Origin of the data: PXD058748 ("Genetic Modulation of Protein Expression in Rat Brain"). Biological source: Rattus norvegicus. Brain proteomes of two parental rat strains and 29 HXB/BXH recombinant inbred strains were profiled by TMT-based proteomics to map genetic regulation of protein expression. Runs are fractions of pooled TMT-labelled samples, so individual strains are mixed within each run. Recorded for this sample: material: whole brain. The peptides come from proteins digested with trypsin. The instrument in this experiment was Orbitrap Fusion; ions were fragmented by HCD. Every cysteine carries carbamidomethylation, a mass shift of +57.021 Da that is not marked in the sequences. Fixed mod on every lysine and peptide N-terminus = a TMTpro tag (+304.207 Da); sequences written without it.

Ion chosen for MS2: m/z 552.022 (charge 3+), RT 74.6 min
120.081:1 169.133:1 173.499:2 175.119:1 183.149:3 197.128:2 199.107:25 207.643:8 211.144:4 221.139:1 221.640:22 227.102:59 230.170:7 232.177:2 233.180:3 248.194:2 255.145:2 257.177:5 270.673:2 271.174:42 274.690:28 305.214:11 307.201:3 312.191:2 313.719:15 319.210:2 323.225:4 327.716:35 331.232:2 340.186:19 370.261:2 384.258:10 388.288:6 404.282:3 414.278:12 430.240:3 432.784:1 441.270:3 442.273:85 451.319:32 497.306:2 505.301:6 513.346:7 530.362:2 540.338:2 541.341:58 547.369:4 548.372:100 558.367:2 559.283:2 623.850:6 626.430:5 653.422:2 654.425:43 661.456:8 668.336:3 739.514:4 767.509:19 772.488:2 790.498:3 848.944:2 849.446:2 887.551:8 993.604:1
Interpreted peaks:
451.319,y1 +K
548.372,y2 +P
274.690,y2²⁺
661.456,y3 +L
331.232,y3²⁺
790.498,y4 +E
887.551,y5 +P
442.273,b1 +H
221.640,b1²⁺
541.341,b2 +V
271.174,b2²⁺
654.425,b3 +L
327.716,b3²⁺
767.509,b4 +L
384.258,b4²⁺
432.784,b5²⁺ +P
993.604,b6 +E
497.306,b6²⁺
530.362,y2-H2O
772.488,y4-H2O
414.278,a1
513.346,a2
626.430,a3
739.514,a4
183.149,internal LP-CO
199.107,internal PE-CO
211.144,internal LP
227.102,internal PE
340.186,internal LPE
305.214,whole tag
Sequences that fit:
1. HVLLPELPK | 0.99
Chemical formula: C66[13C]14H134N14[15N]4O18; Theoretical neutral mass: 1653.0475 Da; Intensity explained: 85%; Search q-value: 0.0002; Protein match: Chromosome alignment-maintaining phosphoprotein 1 (Champ1, A6IWF8); Location: 547-555; Protein's organism: Rattus norvegicus; Observed mass: 1653.044 Da